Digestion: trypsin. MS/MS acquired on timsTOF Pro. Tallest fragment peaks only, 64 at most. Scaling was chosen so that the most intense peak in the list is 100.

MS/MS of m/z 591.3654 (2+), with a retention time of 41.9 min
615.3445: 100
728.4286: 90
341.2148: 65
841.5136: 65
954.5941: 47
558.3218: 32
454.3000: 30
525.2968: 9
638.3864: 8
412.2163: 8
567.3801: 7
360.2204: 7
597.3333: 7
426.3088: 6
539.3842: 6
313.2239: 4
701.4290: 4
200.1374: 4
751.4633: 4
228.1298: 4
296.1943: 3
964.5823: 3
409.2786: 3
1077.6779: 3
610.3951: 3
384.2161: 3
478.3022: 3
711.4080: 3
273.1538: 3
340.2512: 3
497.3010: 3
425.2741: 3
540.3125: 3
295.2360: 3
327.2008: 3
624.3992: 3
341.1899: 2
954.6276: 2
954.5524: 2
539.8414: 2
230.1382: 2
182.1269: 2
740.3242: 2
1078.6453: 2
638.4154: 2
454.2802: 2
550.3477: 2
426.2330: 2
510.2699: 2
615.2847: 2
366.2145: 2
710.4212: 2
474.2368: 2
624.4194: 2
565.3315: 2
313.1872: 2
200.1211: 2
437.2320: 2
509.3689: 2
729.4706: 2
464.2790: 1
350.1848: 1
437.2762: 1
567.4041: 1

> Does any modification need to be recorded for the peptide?
No.

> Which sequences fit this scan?
NILLIGPTGVGK
Estimated probability: 0.99

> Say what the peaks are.
y7 at 615.3445; y8 at 728.4286; b3 at 341.2148; y9 at 841.5136; y10 at 954.5941; y6 at 558.3218; b4 at 454.3000; internal-PTGVG at 412.2163; b5 at 567.3801; y4 at 360.2204; y7-H2O at 597.3333; a3 at 313.2239; a2 at 200.1374; b2 at 228.1298; y8-NH3 at 711.4080; y6-H2O at 540.3125; b6 at 624.3992; b5-NH3 at 550.3477; y8-H2O at 710.4212; b4-NH3 at 437.2762

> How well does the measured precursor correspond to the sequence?
Using the theoretical m/z of 591.3663, one obtains an error of -1.4 ppm.